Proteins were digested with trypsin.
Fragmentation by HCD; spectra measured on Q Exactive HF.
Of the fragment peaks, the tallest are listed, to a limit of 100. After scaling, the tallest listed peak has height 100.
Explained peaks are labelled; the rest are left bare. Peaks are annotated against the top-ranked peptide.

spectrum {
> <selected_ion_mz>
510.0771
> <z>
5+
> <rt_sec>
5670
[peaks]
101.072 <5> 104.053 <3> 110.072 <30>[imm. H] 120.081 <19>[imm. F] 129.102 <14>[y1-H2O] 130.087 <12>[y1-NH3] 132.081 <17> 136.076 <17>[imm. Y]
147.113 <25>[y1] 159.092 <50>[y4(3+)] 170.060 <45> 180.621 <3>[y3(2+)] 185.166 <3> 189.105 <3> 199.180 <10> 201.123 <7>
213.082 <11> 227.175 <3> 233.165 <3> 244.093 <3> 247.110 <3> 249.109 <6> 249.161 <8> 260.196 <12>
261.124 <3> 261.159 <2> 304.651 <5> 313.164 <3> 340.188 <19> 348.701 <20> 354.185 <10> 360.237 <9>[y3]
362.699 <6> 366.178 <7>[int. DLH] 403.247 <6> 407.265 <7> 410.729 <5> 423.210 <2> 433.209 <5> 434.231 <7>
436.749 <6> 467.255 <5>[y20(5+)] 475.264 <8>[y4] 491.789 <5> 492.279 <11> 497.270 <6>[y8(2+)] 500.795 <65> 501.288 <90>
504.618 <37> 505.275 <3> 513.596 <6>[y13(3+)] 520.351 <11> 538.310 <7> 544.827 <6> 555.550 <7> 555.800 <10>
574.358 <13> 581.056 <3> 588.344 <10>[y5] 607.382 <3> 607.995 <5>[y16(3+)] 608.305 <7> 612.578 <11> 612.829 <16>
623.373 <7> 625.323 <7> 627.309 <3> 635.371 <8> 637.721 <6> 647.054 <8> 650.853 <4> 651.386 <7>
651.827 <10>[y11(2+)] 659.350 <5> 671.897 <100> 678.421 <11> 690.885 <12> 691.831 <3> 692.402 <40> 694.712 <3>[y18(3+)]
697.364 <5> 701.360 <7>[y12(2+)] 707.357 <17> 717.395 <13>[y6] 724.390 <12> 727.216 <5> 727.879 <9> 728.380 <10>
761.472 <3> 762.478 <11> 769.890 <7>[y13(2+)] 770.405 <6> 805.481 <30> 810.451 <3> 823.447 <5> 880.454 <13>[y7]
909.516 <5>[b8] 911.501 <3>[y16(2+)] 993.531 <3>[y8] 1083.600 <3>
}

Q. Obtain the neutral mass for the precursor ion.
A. Neutral mass: 2545.349 Da; formula: (m/z − 1.00728) × 5.

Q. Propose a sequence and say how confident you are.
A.
1. VDLHFIALVHVDGHLYELDGRK [near certain, 99%]